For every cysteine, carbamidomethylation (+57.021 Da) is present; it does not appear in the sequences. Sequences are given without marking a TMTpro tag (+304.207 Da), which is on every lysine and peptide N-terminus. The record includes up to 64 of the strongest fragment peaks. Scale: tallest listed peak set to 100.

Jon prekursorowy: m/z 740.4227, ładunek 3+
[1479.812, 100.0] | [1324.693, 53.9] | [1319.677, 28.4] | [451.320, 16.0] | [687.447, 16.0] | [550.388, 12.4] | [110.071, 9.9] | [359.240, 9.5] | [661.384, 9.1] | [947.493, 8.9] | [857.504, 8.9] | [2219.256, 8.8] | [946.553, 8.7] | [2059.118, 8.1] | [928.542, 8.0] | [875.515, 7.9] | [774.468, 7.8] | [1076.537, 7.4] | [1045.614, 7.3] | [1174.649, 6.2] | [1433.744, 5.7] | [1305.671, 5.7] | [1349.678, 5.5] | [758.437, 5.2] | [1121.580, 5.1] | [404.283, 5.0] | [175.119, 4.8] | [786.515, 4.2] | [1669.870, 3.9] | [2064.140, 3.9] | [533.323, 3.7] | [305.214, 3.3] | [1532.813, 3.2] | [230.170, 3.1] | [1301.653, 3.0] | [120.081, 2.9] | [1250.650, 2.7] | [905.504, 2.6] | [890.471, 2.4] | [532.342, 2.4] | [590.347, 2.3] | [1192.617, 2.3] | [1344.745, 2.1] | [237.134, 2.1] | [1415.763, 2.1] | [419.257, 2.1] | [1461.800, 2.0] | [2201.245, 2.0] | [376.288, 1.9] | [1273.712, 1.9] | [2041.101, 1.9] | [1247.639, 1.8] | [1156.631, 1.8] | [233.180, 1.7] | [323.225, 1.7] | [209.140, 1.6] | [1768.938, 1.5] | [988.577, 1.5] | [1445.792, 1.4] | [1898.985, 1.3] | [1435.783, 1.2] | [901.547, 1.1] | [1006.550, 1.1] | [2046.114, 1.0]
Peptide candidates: {"NLELTAVEGSDVHVK": 0.99}
Mods: only the fixed ones
Chemical formula: C85[13C]14H165N21[15N]4O31
Theoretical neutral mass: 2218.2454 Da
Mass error: +0.4 ppm
Explained intensity: 34%
Backbone bonds with an ion: 13 of 14
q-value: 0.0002
From protein: Enoyl-[acyl-carrier-protein] reductase, mitochondrial (Mecr, Q9Z311)
Residues: 62-76
Protein's organism: Rattus norvegicus
Residues the ladder does not order: E8-G9
Annotation:
[1479.812, 100.0] [unassigned] | [1324.693, 53.9] [unassigned] | [1319.677, 28.4] [unassigned] | [451.320, 16.0] [y1] | [687.447, 16.0] [y3] | [550.388, 12.4] [y2] | [110.071, 9.9] [imm. H] | [359.240, 9.5] [unassigned] | [661.384, 9.1] [b3] | [947.493, 8.9] [unassigned] | [857.504, 8.9] [b5-18] | [2219.256, 8.8] [parent] | [946.553, 8.7] [b6] | [2059.118, 8.1] [unassigned] | [928.542, 8.0] [b6-18] | [875.515, 7.9] [b5] | [774.468, 7.8] [b4] | [1076.537, 7.4] [unassigned] | [1045.614, 7.3] [b7] | [1174.649, 6.2] [unassigned] | [1433.744, 5.7] [b11] | [1305.671, 5.7] [unassigned] | [1349.678, 5.5] [unassigned] | [758.437, 5.2] [unassigned] | [1121.580, 5.1] [unassigned] | [404.283, 5.0] [unassigned] | [175.119, 4.8] [unassigned] | [786.515, 4.2] [y4] | [1669.870, 3.9] [b13] | [2064.140, 3.9] [unassigned] | [533.323, 3.7] [unassigned] | [305.214, 3.3] [cleaved tag] | [1532.813, 3.2] [b12] | [230.170, 3.1] [unassigned] | [1301.653, 3.0] [unassigned] | [120.081, 2.9] [unassigned] | [1250.650, 2.7] [unassigned] | [905.504, 2.6] [unassigned] | [890.471, 2.4] [unassigned] | [532.342, 2.4] [b2] | [590.347, 2.3] [unassigned] | [1192.617, 2.3] [unassigned] | [1344.745, 2.1] [y10] | [237.134, 2.1] [unassigned] | [1415.763, 2.1] [unassigned] | [419.257, 2.1] [b1] | [1461.800, 2.0] [unassigned] | [2201.245, 2.0] [unassigned] | [376.288, 1.9] [unassigned] | [1273.712, 1.9] [y9] | [2041.101, 1.9] [unassigned] | [1247.639, 1.8] [unassigned] | [1156.631, 1.8] [unassigned] | [233.180, 1.7] [unassigned] | [323.225, 1.7] [unassigned] | [209.140, 1.6] [unassigned] | [1768.938, 1.5] [b14] | [988.577, 1.5] [y6] | [1445.792, 1.4] [y11] | [1898.985, 1.3] [unassigned] | [1435.783, 1.2] [unassigned] | [901.547, 1.1] [y5] | [1006.550, 1.1] [unassigned] | [2046.114, 1.0] [unassigned]

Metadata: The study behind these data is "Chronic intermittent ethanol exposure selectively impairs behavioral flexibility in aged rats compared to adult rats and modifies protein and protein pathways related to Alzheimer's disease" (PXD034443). Material from Rattus norvegicus was analysed. Sample details: material: hippocampus; time: young adult (8 weeks old at start); tmt mix: ethanol gavage and water gavage rats; fraction: 21. Proteins were subjected to digestion with trypsin. The measurements were made on Q Exactive HF.